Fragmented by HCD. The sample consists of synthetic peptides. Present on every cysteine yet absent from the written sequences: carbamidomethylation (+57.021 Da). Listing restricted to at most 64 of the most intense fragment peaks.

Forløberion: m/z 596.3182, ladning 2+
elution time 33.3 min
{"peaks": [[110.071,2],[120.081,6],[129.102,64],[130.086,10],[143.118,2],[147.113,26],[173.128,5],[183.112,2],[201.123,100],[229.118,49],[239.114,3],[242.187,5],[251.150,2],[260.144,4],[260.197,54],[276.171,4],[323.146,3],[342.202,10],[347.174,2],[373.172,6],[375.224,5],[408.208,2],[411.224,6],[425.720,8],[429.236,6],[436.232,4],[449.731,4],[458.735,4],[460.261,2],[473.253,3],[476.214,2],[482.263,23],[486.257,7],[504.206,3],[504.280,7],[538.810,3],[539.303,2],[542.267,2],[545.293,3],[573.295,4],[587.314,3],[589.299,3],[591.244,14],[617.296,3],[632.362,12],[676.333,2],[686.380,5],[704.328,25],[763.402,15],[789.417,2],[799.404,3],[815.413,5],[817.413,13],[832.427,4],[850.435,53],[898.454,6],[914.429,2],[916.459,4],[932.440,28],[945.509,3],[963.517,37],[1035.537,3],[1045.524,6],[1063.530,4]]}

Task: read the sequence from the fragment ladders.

Precursor neutral mass is 1190.622 Da (m/z 596.3182, charge state 2+).

y ions: C-terminus first, starting mass water plus a proton (19.018):
y1 147.113: +128.095 = K
y2 260.197: +113.084 = L/I
y3 375.224: +115.027 = D
y5 632.362: +257.138 = maybe E + K, or R + T; order not shown
y6 763.402: +131.040 = M
y7 850.435: +87.033 = S
y8 963.517: +113.082 = L/I
Delta mass, final y ion to intact peptide (MH+): 228.11 = maybe D + L/I, or E + V, or M + P; order not shown

b ions in order from the N-terminus, measured from a proton (1.007):
b2 229.118: +228.111 = maybe D + L/I, or E + V, or M + P; order not shown
b3 342.202: +113.084 = L/I
b4 429.236: +87.034 = S
b? 817.413: +388.177 = residues left unassigned
b? 932.440: +115.027 = D
b? 1045.524: +113.084 = L/I
Difference between MH+ less water and the last b ion: 128.09 = K

Putting the steps together: {228.111}LSM{257.138}DLK. This is not a full sequence. Any L could be I.

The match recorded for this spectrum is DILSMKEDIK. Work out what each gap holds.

228.111: DI, 228.111 by calculation
257.138: KE, 257.138 by calculation
The peptide's calculated mass is 1190.622 Da.

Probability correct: 99%
Peak identities: y1-H2O at 129.102 | y1-NH3 at 130.086 | y1 at 147.113 | a2 at 201.123 | b2 at 229.118 | y2-H2O at 242.187 | MK internal at 260.144 | y2 at 260.197 | b3 at 342.202 | SMK internal at 347.174 | KED internal at 373.172 | y3 at 375.224 | b4-H2O at 411.224 | y7++ at 425.720 | b4 at 429.236 | LSMK internal at 460.261 | y8-H2O++ at 473.253 | SMKE internal at 476.214 | y8++ at 482.263 | y4-H2O at 486.257 | y9++ at 538.810 | b5-H2O at 542.267 | parent-H2O++ at 587.314 | y5 at 632.362 | y6 at 763.402 | a7 at 789.417 | b7-H2O at 799.404 | b7 at 817.413 | y7-H2O at 832.427 | y7 at 850.435 | b8-H2O at 914.429 | b8 at 932.440 | y8-H2O at 945.509 | y8 at 963.517 | b9 at 1045.524